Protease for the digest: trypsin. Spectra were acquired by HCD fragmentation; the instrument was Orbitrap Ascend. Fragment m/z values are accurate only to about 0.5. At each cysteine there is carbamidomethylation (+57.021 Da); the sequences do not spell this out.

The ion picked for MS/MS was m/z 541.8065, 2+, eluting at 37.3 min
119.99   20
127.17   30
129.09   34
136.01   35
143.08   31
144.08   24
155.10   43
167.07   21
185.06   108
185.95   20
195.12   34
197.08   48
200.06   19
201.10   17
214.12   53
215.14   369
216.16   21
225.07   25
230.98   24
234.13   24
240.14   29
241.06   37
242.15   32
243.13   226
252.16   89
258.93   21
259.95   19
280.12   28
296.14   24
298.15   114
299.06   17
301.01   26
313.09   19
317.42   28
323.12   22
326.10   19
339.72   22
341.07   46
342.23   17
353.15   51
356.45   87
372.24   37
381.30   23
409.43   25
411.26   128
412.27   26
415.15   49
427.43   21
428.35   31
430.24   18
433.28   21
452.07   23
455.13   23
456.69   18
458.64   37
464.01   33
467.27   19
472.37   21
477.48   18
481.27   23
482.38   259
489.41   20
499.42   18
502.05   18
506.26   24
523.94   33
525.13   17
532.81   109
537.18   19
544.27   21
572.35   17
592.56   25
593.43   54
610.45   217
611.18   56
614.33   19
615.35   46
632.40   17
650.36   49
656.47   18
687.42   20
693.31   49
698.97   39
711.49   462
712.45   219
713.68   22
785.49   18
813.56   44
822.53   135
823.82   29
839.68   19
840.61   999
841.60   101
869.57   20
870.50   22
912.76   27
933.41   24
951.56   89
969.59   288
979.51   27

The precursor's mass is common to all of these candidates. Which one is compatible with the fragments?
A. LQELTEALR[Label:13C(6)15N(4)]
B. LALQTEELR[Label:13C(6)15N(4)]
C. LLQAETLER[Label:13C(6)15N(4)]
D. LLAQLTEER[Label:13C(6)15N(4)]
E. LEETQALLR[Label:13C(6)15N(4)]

LEETQALLR[Label:13C(6)15N(4)], labeled E. A count of matched b and y ions gives 8 for A, 6 for B, 5 for C, 6 for D and 13 for E.

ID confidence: 99%
Peak labels:
m/z 185.06: y1
m/z 215.14: a2
m/z 225.07: b2-H2O
m/z 243.13: b2
m/z 298.15: y2
m/z 356.45: y6 2+
m/z 372.24: b3
m/z 411.26: y3
m/z 412.27: y3 13C
m/z 482.38: y4
m/z 532.81: precursor-H2O 2+
m/z 593.43: y5-NH3
m/z 610.45: y5
m/z 711.49: y6
m/z 712.45: y6 13C
m/z 822.53: y7-H2O
m/z 840.61: y7
m/z 841.60: y7 13C
m/z 951.56: y8-H2O
m/z 969.59: y8